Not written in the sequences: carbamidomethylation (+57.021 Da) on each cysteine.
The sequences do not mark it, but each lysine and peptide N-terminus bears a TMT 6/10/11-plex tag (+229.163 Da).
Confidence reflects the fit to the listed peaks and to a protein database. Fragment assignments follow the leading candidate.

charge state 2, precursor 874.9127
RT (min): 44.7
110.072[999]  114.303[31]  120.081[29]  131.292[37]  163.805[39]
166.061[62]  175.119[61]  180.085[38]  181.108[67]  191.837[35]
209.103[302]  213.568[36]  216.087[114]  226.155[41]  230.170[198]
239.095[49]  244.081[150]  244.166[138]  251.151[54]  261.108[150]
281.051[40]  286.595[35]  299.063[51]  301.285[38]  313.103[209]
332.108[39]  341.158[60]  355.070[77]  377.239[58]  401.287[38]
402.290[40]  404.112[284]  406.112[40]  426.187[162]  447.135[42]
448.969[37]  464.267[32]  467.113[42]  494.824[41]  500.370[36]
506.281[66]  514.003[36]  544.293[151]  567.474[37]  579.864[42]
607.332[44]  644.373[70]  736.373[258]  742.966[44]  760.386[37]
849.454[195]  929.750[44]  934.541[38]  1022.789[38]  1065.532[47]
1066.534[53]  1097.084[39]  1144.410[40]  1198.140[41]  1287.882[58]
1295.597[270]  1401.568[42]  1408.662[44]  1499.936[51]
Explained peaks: y3 +HAN (341.158) | b1 +F (377.239) | b2 +E (506.281) | b3 +T (607.332) | b4 +E (736.373) | b5 +I (849.454) | b7 +SE (1065.532) | b9 +DD (1295.597) | b10 +I (1408.662) | int(SED) (332.108) | int(SEDD) (447.135) | imm(H) (110.072) | imm(F) (120.081) | cleaved tag (230.170) | b7 isotope (1066.534)
Plausible peptides:
- FETEISEDDIHAN (confidence 0.99)
Modifications: only the fixed ones
Intensity explained: 41%
Protein's organism: Mus musculus
Observed mass: 1747.811 Da
Cleavage: one end was not made by the enzyme

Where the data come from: Sampled organism(s): Mus musculus. Conditions of this sample: strain: C57BL/6 background; material: tibialis anterior muscle; health: mixed: healthy and Duchenne muscular dystrophy models; multiplexed genotypes: wild type, mdx, mdx52 (3 mice each); fraction: IEF fraction 04. enzyme=trypsin. Fragment spectra were generated by HCD and measured on Q Exactive.